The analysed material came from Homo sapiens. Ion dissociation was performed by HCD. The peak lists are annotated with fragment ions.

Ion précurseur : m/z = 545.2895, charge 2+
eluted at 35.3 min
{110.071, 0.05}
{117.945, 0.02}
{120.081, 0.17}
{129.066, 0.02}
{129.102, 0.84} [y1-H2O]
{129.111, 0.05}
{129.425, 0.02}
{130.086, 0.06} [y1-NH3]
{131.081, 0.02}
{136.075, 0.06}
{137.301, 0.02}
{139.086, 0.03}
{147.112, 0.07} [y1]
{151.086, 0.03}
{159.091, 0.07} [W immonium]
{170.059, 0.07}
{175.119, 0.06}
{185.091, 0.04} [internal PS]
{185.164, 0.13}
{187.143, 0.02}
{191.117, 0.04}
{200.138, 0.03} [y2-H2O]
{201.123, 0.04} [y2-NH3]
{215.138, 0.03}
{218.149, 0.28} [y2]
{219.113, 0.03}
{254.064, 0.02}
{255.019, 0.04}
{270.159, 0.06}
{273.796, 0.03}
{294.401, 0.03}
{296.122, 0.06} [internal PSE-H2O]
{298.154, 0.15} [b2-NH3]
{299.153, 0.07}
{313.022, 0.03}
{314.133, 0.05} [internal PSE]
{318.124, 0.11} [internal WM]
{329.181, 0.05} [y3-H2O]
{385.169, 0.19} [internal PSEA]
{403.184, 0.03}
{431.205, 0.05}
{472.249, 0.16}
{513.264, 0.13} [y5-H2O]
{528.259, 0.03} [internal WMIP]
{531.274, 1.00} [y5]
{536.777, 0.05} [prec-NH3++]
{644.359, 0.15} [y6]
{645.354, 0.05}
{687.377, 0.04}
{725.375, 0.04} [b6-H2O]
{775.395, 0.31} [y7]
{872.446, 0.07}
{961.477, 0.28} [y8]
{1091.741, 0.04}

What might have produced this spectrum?
KWMIPSEAK
Confidence: firm, 99%
Not ruled out: none found

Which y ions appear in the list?
y1, y2, y5, y6, y7 and y8.

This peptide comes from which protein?
Isocitrate dehydrogenase [NAD] subunit alpha, mitochondrial (IDH3A, P50213), residues 77 to 85.

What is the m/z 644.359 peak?
m/z 644.359 is due to y6, that is, the last 6 residues (IPSEAK), charge 1+.

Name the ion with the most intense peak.
Ion: y5. m/z: 531.274. Corresponds to the last 5 residues (PSEAK), charge 1+.